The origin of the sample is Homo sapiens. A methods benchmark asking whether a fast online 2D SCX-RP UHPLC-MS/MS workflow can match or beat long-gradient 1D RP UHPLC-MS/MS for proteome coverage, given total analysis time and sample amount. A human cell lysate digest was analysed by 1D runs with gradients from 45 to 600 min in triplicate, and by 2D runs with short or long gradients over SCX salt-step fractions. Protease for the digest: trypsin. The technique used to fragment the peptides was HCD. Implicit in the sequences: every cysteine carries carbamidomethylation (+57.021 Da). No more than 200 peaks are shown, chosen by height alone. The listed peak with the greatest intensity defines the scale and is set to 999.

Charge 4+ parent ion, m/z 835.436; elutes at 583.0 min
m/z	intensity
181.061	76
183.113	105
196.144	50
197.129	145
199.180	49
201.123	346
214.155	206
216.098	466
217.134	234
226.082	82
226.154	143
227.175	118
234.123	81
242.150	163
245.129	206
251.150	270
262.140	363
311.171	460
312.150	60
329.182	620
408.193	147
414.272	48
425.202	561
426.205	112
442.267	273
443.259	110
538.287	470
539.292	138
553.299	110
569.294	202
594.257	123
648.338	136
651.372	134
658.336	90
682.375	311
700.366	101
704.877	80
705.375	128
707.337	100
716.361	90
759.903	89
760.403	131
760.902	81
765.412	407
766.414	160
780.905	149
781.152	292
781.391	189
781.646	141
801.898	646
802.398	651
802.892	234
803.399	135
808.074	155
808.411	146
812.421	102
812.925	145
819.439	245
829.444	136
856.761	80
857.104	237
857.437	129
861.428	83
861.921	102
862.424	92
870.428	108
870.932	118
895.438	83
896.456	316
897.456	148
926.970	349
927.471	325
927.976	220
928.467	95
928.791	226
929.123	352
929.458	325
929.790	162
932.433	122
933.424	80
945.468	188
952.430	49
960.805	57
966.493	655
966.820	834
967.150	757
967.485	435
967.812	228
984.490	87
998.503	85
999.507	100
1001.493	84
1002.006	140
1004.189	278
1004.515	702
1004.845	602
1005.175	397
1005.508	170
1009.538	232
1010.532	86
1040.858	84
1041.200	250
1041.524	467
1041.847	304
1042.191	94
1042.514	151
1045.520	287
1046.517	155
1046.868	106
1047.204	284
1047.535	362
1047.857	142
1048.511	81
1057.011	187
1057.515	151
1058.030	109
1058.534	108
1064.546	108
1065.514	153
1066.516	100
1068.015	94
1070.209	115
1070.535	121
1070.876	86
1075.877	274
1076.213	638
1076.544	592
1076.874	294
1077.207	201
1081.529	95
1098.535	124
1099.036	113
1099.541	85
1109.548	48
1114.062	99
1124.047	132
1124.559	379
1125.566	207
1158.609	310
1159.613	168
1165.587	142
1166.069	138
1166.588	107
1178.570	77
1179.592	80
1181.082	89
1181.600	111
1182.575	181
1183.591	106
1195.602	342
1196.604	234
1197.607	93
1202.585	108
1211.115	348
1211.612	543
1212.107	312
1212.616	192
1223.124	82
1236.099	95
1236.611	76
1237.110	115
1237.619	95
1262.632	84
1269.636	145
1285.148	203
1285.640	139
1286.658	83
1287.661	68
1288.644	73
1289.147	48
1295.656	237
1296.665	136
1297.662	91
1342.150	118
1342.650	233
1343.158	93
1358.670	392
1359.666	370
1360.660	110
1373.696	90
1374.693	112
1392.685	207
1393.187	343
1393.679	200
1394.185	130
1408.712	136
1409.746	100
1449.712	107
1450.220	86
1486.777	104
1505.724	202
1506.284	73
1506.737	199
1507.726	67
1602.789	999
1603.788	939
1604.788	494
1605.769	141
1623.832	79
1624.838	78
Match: LSQILTDFPKLDDIHPFYADLMNILYDK (prob. 99%)
Calculated monoisotopic mass: 3337.6945 Da
Protein: GTP-binding protein 4 (GTPBP4, Q9BZE4)
Location: 62-89
Measured neutral mass: 3337.715 Da
Order taken from the database: P9-K10, L11-D12, D27-K28
Fragment annotation:
- b_2-18, 183.113
- internal-IL-28, 199.180
- b_2, 201.123
- internal-QI-28, 214.155
- internal-SQ, 216.098
- internal-FP-28, 217.134
- internal-PK, 226.154
- internal-IL, 227.175
- internal-QI, 242.150
- internal-FP, 245.129
- internal-IH, 251.150
- y_2, 262.140
- b_3-18, 311.171
- b_3, 329.182
- internal-PFY, 408.193
- a_4, 414.272
- y_3, 425.202
- y_3+i, 426.205
- b_4, 442.267
- y_4, 538.287
- y_4+i, 539.292
- internal-PKLDD, 569.294
- internal-PFYAD, 594.257
- y_5, 651.372
- internal-PKLDDI, 682.375
- internal-PFYADL, 707.337
- y_6, 765.412
- y_6+i, 766.414
- y_13^2, 801.898
- y_13^2+i, 802.398
- y_21^3, 856.761
- y_14-18^2, 861.428
- y_14-17^2, 861.921
- y_14-17^2+i, 862.424
- y_14^2, 870.428
- y_14^2+i, 870.932
- y_7, 896.456
- y_7+i, 897.456
- y_15^2, 926.970
- y_15^2+i, 927.471
- y_15^2+2i, 927.976
- y_23^3, 928.791
- y_23^3+i, 929.123
- y_23^3+2i, 929.458
- y_23^3+3i, 929.790
- y_24^3, 966.493
- y_24^3+i, 966.820
- y_24^3+2i, 967.150
- y_24^3+3i, 967.485
- y_16^2, 984.490
- y_25^3, 1004.189
- y_25^3+i, 1004.515
- y_25^3+2i, 1004.845
- y_25^3+3i, 1005.175
- y_8, 1009.538
- y_26^3, 1046.868
- y_26^3+i, 1047.204
- y_26^3+2i, 1047.535
- y_27^3, 1075.877
- y_27^3+i, 1076.213
- y_27^3+2i, 1076.544
- y_27^3+3i, 1076.874
- y_18^2, 1098.535
- y_18^2+i, 1099.036
- y_18^2+2i, 1099.541
- y_9, 1124.559
- y_9+i, 1125.566
- b_20^2, 1165.587
- y_10-17, 1178.570
- y_10, 1195.602
- y_10+i, 1196.604
- y_10+2i, 1197.607
- y_20^2, 1211.115
- y_20^2+i, 1211.612
- y_20^2+2i, 1212.107
- y_20^2+3i, 1212.616
- y_22^2, 1342.150
- y_22^2+i, 1342.650
- y_22^2+2i, 1343.158
- y_11, 1358.670
- y_11+i, 1359.666
- y_11+2i, 1360.660
- y_23^2, 1392.685
- y_23^2+i, 1393.187
- y_23^2+2i, 1393.679
- y_23^2+3i, 1394.185
- b_13, 1486.777
- y_12, 1505.724
- y_12+i, 1506.737
- y_13, 1602.789
- y_13+i, 1603.788
- y_13+2i, 1604.788